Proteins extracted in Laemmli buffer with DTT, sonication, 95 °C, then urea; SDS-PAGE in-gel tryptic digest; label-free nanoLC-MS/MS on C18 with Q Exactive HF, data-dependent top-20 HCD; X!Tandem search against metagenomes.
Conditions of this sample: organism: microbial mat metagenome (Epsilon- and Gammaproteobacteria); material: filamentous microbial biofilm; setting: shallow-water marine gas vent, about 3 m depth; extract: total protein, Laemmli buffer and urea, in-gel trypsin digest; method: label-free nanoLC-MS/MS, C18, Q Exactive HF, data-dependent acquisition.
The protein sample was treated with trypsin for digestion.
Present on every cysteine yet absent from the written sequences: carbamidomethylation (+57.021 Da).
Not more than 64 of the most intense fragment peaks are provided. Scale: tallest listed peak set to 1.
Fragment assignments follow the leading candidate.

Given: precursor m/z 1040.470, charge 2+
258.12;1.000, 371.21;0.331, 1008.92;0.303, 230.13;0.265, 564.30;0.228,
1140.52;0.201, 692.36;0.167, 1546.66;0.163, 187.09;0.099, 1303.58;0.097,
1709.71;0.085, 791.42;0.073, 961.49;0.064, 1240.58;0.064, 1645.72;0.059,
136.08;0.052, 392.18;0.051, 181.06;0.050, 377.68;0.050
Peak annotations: 564.30 y5, 692.36 y6 +Q, 791.42 y7 +V, 1140.52 y10 +DSM(ox), 1303.58 y11 +Y, 1546.66 y13 +DQ, 1709.71 y14 +Y, 258.12 b2 +AW, 371.21 b3 +I, 961.49 y9-CH4SO, 1645.72 y14-CH4SO, 230.13 a2, 392.18 int(IYD), 136.08 imm. Y
Interpretation: AWIYDQYDSM(ox)VQTNTTK
Chance of being right: 0.99
Modifications: oxidation on M10
Chemical formula: C91H134N22O32S
Theoretical neutral mass: 2078.9255 Da
Intensity explained: 83%
Cleavages seen: 8 of 16
Measured neutral mass: 2078.925 Da
Stretches of unproven order: A1-W2, D5-Q6, D8-M10, T13-K17